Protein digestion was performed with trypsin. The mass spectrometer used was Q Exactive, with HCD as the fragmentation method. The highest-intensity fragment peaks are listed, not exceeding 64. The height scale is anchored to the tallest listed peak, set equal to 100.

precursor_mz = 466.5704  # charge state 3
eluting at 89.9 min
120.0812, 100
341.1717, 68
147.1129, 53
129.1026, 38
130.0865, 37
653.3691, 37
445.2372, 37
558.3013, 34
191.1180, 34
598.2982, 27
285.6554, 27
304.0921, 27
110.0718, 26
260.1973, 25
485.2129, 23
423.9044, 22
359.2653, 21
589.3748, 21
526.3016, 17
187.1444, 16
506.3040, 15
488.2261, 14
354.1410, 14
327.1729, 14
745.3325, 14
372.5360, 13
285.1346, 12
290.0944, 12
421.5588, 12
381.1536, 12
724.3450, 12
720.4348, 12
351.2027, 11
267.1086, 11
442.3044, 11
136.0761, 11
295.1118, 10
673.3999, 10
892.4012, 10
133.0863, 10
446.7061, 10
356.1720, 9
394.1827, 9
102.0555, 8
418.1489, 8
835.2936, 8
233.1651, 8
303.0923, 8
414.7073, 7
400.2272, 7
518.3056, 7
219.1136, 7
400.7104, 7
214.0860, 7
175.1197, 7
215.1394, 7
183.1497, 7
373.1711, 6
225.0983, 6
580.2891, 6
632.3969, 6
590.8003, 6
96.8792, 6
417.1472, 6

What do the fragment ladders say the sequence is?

For the precursor at m/z 466.5704 in charge state 3+, the neutral mass is 1396.689 Da.

y-ion ladder, read starting at the C-terminus, from H2O plus a proton (19.018):
y1 147.1129: +128.0951 = K
y2 260.1973: +113.0844 = L/I
y3 359.2653: +99.0680 = V
y4 506.3040: +147.0387 = M(+15.99)
y5 653.3691: +147.0651 = F
Whole peptide (MH+) minus the last y ion: 744.33 = an open gap

b series, read from the N-terminus, starting from a proton (1.007):
b2 219.1136: +218.1063 = a gap, perhaps A + F
b3 356.1720: +137.0584 = H
b4 485.2129: +129.0409 = E
b5 598.2982: +113.0853 = L/I
b6 745.3325: +147.0343 = M(+15.99)
b7 892.4012: +147.0687 = F

From these steps alone: {218.1063}HELM(ox)FM(ox)VLK. Leu and Ile weigh the same, so both are written L.

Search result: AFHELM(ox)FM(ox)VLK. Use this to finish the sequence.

218.1063 Da is AF, whose residues add up to 218.106.
Whole peptide: calculated 1396.688 Da, measured 1396.689.

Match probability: 0.99
Fragment matches:
120.0812,imm F
147.1129,y1
129.1026,y1-H2O
130.0865,y1-NH3
653.3691,y5
445.2372,p-CH4SO(3+)
191.1180,a2
598.2982,b5
110.0718,imm H
260.1973,y2
485.2129,b4
359.2653,y3
589.3748,y5-CH4SO
506.3040,y4
745.3325,b6
285.1346,FH internal
267.1086,HE internal
442.3044,y4-CH4SO
295.1118,M(ox)F internal
892.4012,b7
446.7061,b7(2+)
356.1720,b3
394.1827,FM(ox)V internal
102.0555,imm E
219.1136,b2
400.7104,y6(2+)
373.1711,b6(2+)
580.2891,b5-H2O